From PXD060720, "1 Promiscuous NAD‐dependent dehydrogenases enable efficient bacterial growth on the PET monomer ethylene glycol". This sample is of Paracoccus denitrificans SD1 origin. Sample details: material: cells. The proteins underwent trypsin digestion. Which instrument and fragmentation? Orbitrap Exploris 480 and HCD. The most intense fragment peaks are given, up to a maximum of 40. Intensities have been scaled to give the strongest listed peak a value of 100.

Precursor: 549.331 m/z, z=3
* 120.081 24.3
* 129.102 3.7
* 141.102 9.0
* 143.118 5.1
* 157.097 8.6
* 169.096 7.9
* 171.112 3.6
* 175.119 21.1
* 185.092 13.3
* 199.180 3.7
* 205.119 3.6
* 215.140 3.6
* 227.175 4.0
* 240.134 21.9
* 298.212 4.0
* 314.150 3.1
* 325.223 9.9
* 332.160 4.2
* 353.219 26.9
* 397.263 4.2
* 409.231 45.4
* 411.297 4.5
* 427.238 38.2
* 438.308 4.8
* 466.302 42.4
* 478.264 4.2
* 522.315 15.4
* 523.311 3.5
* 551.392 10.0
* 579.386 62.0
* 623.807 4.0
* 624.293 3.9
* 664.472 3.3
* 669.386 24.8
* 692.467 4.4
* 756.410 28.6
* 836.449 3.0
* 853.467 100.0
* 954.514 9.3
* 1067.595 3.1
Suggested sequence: PAALLLLTPSFLPHR
Confidence: high
Molecular formula: C79H128N20O18; Intensity explained: 95%; Source protein: Glycosyl transferase, family 2 (Pden_2298, A1B4E5); Taxon: Paracoccus denitrificans; Neutral mass: 1644.971 Da; Residues the ladder does not order: P1-A2, P13-H14
Ions assigned:
* 120.081 24.3 = F immonium
* 129.102 3.7 = ?
* 141.102 9.0 = a2
* 143.118 5.1 = ?
* 157.097 8.6 = int(PS-CO)
* 169.096 7.9 = b2
* 171.112 3.6 = ?
* 175.119 21.1 = y1
* 185.092 13.3 = int(PS)
* 199.180 3.7 = int(LL-CO)
* 205.119 3.6 = y3(2+)
* 215.140 3.6 = int(LT)
* 227.175 4.0 = int(LL)
* 240.134 21.9 = b3
* 298.212 4.0 = int(ALL)
* 314.150 3.1 = int(PSF-H2O)
* 325.223 9.9 = a4
* 332.160 4.2 = int(PSF)
* 353.219 26.9 = b4
* 397.263 4.2 = ?
* 409.231 45.4 = y3
* 411.297 4.5 = int(ALLL)
* 427.238 38.2 = y7(2+)
* 438.308 4.8 = a5
* 466.302 42.4 = b5
* 478.264 4.2 = ?
* 522.315 15.4 = y4
* 523.311 3.5 = ?
* 551.392 10.0 = a6
* 579.386 62.0 = b6
* 623.807 4.0 = ?
* 624.293 3.9 = ?
* 664.472 3.3 = a7
* 669.386 24.8 = y5
* 692.467 4.4 = b7
* 756.410 28.6 = y6
* 836.449 3.0 = y7-NH3
* 853.467 100.0 = y7
* 954.514 9.3 = y8
* 1067.595 3.1 = y9